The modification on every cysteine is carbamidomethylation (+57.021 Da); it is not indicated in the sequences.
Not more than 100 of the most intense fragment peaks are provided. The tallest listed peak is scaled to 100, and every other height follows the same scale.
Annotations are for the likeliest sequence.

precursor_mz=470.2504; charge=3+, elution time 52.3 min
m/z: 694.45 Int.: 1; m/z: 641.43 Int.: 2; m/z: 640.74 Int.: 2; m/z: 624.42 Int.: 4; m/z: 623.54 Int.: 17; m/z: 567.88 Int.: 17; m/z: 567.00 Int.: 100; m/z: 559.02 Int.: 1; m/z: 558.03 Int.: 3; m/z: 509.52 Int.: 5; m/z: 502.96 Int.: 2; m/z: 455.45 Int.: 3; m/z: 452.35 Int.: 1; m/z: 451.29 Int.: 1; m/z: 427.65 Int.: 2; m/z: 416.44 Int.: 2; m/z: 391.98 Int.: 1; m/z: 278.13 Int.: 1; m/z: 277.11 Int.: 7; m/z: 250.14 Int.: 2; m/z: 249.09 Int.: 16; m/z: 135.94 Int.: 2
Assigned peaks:
y9^2	567.00
y10^2	623.54
a2	249.09
b2	277.11
y8^2	509.52
y9-H2O^2	558.03
Proposed peptide: YLDSVHFFRPK (very strong, 99%)
Modified residues: none
Precursor mass error: -0.4 ppm
Explained intensity: 77%
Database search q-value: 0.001
Protein match: Histone acetyltransferase p300 (EP300, Q09472)
Organism: Homo sapiens

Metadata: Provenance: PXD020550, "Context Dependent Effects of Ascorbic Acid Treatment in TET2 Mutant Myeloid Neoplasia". Source species: Homo sapiens. The enzyme used for digestion was trypsin. How were the spectra acquired? On LTQ Orbitrap Elite, using CID. The fragment scans are low resolution (about ±0.5 m/z).